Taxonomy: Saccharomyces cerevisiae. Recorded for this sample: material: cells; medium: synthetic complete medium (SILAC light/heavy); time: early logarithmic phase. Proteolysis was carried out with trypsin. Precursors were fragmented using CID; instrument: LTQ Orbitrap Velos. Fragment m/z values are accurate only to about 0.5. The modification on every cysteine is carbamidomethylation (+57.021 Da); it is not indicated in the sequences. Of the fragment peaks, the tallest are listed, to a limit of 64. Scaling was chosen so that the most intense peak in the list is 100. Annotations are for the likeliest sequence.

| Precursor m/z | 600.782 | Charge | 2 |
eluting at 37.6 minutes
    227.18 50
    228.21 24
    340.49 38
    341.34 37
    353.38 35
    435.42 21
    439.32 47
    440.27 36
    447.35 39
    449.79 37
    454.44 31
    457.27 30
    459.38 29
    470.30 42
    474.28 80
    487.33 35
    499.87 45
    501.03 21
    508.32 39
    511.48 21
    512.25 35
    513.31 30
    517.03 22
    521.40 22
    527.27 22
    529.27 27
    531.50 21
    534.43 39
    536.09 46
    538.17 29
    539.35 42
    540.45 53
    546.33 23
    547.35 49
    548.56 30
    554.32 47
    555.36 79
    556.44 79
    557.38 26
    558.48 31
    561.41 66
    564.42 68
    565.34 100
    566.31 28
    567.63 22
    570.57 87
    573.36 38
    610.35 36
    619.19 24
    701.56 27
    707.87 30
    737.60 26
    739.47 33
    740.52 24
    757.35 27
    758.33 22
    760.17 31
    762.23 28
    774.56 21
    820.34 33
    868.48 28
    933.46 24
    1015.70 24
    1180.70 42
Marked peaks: 447.35 y3 +YVR[+10.0083] | 610.35 y4 +Y | 739.47 y5 +E | 868.48 y6 +E | 1015.70 y7 +F | 508.32 y7 2+ | 565.34 y8 2+ +N
Proposed peptide: ANFEEYYVR[+10.0083]
ID confidence: 0.99
Modifications: a heavy SILAC label on R9 | Intensity explained: 13% | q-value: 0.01 | Taxon: Saccharomyces cerevisiae | Measured neutral mass: 1199.549 Da